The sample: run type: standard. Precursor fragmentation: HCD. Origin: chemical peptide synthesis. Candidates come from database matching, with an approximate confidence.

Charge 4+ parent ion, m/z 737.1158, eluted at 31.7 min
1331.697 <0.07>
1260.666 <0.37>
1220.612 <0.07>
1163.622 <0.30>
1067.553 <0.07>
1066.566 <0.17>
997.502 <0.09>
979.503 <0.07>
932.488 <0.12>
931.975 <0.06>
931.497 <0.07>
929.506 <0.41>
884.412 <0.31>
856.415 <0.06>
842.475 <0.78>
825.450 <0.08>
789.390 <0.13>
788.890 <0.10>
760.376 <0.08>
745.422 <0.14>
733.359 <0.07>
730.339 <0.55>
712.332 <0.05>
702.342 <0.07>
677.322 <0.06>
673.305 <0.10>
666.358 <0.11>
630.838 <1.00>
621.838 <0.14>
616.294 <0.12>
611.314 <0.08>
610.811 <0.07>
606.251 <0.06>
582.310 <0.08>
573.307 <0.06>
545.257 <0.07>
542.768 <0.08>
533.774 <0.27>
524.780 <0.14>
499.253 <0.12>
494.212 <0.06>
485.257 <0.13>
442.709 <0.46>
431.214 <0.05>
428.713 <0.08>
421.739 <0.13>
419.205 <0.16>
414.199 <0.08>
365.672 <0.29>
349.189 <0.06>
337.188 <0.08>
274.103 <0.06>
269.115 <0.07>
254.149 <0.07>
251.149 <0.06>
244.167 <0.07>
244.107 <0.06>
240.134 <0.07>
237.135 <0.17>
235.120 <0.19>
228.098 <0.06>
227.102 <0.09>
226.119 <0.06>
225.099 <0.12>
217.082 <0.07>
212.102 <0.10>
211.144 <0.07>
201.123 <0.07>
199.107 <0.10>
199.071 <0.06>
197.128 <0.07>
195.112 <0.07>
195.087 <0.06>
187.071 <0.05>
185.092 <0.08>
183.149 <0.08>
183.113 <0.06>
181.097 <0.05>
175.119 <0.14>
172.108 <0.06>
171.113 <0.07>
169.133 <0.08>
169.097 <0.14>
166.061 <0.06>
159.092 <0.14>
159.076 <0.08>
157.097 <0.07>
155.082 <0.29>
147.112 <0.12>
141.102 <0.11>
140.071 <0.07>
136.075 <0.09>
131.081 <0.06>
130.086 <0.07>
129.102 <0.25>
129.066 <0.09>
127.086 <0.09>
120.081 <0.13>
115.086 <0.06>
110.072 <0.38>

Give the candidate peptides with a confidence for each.
- VHGHGGAGGPGLSASEGWAPPHSPPSVLSSR | 0.99

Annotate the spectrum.
immonium H = 110.07, internal-GP-CO = 127.09, internal-GA = 129.07, internal-SA-CO = 131.08, internal-AP-CO = 141.10, internal-GP = 155.08, internal-SP-CO = 157.10, internal-SA = 159.08, immonium W = 159.09, internal-AP = 169.10, internal-GL = 171.11, y1 = 175.12, internal-LS-H2O = 183.11, internal-SP = 185.09, internal-EG = 187.07, internal-HG = 195.09, internal-PP = 195.11, internal-SE-H2O = 199.07, internal-LS = 201.12, internal-GGP = 212.10, internal-SE = 217.08, internal-HS = 225.10, internal-PH = 235.12, b2 = 237.14, internal-GW = 244.11, internal-SEG = 274.10, b9^2 = 365.67, b10^2 = 414.20, internal-PPHS = 419.21, y8^2 = 421.74, b4 = 431.21, b11^2 = 442.71, b12^2 = 499.25, y10-H2O^2 = 524.78, b13^2 = 542.77, b6 = 545.26, y11-H2O^2 = 573.31, y11^2 = 582.31, b7 = 616.29, y12-H2O^2 = 621.84, y12^2 = 630.84, y13^2 = 666.36, b16-H2O^2 = 677.32, a9 = 702.34, b9-H2O = 712.33, b9 = 730.34, y7 = 745.42, y8-NH3 = 825.45, y8 = 842.48, a11 = 856.42, b11 = 884.41, y9 = 929.51, b12 = 997.50, y10 = 1066.57, y11 = 1163.62, y26-H2O^2 = 1220.61, y12 = 1260.67, y13 = 1331.70

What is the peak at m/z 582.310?
The peak at m/z 582.310 is assigned to y11^2, which represents the last 11 residues (PHSPPSVLSSR), charge 2+.